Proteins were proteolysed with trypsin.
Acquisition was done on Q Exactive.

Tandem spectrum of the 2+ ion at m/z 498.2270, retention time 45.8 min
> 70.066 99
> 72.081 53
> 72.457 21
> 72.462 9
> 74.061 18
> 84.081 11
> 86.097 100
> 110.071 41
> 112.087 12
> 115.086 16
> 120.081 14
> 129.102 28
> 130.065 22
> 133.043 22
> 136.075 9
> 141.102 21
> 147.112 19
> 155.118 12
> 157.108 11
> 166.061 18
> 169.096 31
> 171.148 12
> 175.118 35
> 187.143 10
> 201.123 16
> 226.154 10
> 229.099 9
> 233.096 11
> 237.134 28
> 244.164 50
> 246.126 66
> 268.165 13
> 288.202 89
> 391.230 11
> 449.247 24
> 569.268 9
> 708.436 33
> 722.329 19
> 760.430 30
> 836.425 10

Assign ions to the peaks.
70.066 → immonium P
74.061 → immonium T
84.081 → immonium K-NH3
86.097 → immonium L/I
120.081 → immonium F
129.102 → y1-H2O
133.043 → a1
147.112 → y1
226.154 → y2-H2O
244.164 → y2
246.126 → a2
391.230 → y3
722.329 → y6

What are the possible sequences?
C[Carbamidomethyl]LTDDFPK
Match confidence: 99%

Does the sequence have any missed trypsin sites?
None were missed.